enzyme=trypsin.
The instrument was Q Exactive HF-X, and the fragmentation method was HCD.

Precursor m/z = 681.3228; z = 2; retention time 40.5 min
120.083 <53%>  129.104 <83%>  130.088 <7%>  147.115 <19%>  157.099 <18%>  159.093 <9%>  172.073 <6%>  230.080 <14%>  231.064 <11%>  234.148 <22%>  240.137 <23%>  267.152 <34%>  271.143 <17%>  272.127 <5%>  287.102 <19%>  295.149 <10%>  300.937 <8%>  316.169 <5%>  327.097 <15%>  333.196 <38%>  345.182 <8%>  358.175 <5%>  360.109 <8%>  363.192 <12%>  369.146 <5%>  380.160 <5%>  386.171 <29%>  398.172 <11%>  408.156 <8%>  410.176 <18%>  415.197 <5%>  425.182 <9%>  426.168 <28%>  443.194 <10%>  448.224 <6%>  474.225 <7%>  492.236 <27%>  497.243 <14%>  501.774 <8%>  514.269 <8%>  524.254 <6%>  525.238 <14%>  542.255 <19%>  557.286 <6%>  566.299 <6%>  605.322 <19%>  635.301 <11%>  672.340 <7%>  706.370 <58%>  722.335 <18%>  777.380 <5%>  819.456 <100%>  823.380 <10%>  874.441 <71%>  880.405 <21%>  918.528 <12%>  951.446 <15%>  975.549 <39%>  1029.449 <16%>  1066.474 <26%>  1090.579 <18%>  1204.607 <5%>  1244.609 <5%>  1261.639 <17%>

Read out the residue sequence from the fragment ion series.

With m/z 681.3228 and charge 2+, the precursor has a neutral mass of 1360.631 Da.

Starting from water plus a proton (19.018), the y series reads from the C-terminus:
y1 147.115: +128.097 = K
y2 333.196: +186.081 = W
y3 448.224: +115.028 = D
y 777.380: +329.156 = residues left unassigned
y 874.441: +97.061 = P
From the last y ion up to MH+: 487.20 = residues left unassigned

b ions, from the N-terminus, starting at a proton (1.007):
b2 231.064: +230.057 = tentatively D + D
b3 360.109: +129.045 = E
b 1029.449: +669.340 = residues left unassigned
Whole peptide (MH+, less water) minus the last b ion: 314.18 = a gap that fits K + W (order open)

Joining the ladders at b 360.109 and y 874.441: 128.10 = K

Combined: (230.057 Da)EKP(329.156 Da)DWK. These steps give only the mass of each gap.

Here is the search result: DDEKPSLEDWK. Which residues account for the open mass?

DD accounts for the 230.057 gap (calc. 230.054).
SLE accounts for the 329.156 gap (calc. 329.159).
The peptide's calculated mass is 1360.615 Da.

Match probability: 99%
Identified fragments: 129.104: y1-H2O | 874.441: y7 | 333.196: y2 | 147.115: y1 | 1029.449: b9 | 231.064: b2 | 159.093: immonium W | 360.109: b3 | 501.774: y8++ | 130.088: y1-NH3 | 672.340: y5-H2O | 566.299: y9++ | 448.224: y3 | 557.286: y9-H2O++ | 777.380: y6 | 316.169: y2-NH3
Probable second peptide in the scan: FFDAGTSGGMSGAR (2+, m/z 680.81): 295.149: b2 | 410.176: b3 | 635.301: y7 | 722.335: y8 | 823.380: y9 | 880.405: y10 | 951.446: y11 | 1066.474: y12